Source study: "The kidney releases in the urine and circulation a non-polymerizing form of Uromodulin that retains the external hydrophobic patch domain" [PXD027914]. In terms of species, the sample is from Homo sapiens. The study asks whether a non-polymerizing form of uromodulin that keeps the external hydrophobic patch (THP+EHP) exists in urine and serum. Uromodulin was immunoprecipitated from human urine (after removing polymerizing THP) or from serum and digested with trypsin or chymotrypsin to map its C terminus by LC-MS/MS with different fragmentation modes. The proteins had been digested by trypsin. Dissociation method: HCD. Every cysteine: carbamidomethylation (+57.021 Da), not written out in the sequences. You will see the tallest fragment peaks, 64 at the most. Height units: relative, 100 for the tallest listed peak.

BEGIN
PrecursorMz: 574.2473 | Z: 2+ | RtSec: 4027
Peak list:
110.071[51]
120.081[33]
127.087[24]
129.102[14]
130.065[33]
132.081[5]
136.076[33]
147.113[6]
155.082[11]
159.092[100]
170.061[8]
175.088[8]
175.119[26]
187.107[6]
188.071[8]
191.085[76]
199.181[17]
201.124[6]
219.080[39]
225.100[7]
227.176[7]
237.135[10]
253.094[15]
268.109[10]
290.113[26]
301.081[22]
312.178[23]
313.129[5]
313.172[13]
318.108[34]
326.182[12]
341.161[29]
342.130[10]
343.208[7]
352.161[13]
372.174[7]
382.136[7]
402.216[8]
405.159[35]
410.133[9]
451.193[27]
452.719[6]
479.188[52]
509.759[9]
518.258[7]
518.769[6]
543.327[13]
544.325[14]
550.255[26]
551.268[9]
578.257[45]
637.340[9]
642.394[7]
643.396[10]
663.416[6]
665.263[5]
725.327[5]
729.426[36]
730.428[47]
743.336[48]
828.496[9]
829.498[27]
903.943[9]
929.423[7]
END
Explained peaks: none
Call: none found
Measured neutral mass: 1146.480 Da